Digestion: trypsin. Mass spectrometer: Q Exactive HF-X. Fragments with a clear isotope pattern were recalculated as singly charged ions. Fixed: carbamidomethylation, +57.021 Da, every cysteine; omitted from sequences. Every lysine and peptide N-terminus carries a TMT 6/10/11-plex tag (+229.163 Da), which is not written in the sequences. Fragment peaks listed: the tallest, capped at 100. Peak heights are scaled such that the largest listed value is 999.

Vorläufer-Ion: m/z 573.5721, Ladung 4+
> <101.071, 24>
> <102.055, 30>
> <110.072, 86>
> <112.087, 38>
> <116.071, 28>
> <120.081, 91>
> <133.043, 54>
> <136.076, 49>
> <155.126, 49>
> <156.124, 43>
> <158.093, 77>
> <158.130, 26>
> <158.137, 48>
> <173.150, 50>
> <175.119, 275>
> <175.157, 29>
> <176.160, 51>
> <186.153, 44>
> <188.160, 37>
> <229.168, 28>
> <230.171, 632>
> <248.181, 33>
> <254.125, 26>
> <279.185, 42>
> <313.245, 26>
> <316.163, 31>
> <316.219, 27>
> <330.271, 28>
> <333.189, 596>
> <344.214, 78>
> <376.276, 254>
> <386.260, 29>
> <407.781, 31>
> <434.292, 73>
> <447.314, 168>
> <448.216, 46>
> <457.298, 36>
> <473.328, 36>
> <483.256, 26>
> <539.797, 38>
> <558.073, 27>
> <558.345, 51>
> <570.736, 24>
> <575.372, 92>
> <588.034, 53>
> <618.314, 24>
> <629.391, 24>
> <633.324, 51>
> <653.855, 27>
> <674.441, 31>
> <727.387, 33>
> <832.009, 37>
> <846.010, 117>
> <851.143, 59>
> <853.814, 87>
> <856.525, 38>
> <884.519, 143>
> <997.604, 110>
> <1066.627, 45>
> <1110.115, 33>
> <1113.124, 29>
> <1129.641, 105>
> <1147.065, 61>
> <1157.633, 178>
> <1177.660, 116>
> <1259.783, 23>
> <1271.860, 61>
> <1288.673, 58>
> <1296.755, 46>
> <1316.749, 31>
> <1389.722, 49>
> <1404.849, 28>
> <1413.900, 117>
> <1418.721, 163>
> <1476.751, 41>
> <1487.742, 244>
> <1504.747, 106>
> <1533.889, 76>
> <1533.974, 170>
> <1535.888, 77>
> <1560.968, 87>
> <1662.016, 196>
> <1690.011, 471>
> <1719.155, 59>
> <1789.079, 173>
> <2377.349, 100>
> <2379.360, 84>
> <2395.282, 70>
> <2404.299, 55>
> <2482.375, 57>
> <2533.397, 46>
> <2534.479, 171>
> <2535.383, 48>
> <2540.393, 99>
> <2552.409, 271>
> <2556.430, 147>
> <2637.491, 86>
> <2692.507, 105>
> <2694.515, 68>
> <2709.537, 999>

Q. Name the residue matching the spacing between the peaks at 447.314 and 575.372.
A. Spacing 128.058 -> glutamine (Q), residue mass 128.059.

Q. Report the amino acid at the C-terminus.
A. K = lysine.

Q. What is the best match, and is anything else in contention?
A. KCHLCMESIVQAK, probability 99%

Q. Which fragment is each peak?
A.
immonium Q 101.071
immonium E 102.055
immonium H 110.072
immonium C(cam) 133.043
whole tag 230.171
y1 376.276
y2 447.314
y3-NH3 558.345
y3 575.372
y4 674.441
a3 856.525
b3 884.519
b4 997.604
a5 1129.641
b5 1157.633
b6 1288.673
a8 1476.751
b8 1504.747